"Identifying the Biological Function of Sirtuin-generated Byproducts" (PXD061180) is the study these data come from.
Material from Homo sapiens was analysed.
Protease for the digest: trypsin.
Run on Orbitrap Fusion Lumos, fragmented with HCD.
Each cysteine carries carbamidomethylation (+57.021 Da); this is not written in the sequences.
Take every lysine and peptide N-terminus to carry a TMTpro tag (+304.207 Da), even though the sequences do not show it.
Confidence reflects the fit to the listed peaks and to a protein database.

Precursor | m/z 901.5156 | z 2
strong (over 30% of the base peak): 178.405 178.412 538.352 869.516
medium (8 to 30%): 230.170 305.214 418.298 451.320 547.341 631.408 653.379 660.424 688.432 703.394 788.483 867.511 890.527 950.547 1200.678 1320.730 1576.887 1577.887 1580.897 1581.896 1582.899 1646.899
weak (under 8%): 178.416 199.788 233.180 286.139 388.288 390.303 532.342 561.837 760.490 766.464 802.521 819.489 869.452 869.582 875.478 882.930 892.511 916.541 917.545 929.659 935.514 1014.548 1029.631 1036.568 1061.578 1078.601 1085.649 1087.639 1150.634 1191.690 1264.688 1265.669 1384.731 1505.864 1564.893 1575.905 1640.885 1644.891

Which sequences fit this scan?
IELQM[Oxidation]TLDSK
Est. probability: 0.99
Other possibilities: none

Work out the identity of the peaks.
cleaved tag = 305.214 | a1 = 390.303 | b1 = 418.298 | y1 = 451.320 | y2 = 538.352 | b2 = 547.341 | y3 = 653.379 | b3 = 660.424 | a4 = 760.490 | y4 = 766.464 | b4 = 788.483 | y5 = 867.511 | parent-64(2+) = 869.516 | parent-18(2+) = 892.511 | b5 = 935.514 | y6-64 = 950.547 | y6 = 1014.548 | b6 = 1036.568 | y7-64 = 1078.601 | b7-64 = 1085.649 | y8-64 = 1191.690 | b8-64 = 1200.678 | b8 = 1264.688 | y9-64 = 1320.730 | y9 = 1384.731

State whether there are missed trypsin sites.
None.

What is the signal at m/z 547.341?
It is b2 at m/z 547.341: the first 2 residues (IE), charge 1+.